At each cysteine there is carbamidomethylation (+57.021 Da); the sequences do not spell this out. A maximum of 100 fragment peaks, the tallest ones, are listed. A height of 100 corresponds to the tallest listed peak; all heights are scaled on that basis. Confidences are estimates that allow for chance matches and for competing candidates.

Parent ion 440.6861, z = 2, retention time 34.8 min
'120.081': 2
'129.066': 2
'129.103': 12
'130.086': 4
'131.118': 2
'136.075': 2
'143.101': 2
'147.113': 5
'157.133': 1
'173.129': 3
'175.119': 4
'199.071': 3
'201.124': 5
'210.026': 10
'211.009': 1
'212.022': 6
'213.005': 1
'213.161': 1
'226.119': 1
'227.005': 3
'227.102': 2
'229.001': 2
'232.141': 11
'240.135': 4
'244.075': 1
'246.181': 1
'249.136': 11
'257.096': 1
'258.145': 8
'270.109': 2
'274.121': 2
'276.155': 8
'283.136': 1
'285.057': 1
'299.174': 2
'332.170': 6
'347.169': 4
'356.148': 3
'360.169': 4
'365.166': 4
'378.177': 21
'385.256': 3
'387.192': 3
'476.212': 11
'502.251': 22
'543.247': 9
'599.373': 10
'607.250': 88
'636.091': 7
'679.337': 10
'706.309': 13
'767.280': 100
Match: ICMEDGR, almost certain
PTMs: only the fixed ones
Elemental formula: C33H57N11O13S2
Monoisotopic mass: 879.3579 Da
Bond coverage: 6 of 6
Protein: Sushi repeat-containing protein SRPX2 (SRPX2, O60687)
Position in protein: 162-168
Species: Homo sapiens
Precursor neutral mass: 879.358 Da
Fragment ions: y1 (175.119) | y2 (232.141) | y3 (347.169) | y4 (476.212) | y5 (607.250) | y6 (767.280) | b2 (274.121)

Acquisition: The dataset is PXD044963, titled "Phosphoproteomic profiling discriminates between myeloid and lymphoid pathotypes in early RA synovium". The sample derives from Homo sapiens. Recorded for this sample: material: synovial tissue biopsy; clinical group: rheumatoid arthritis, myeloid pathotype; treatment: none (treatment-naive); extract: total proteome. Protease for the digest: trypsin. Instrument used: Q Exactive.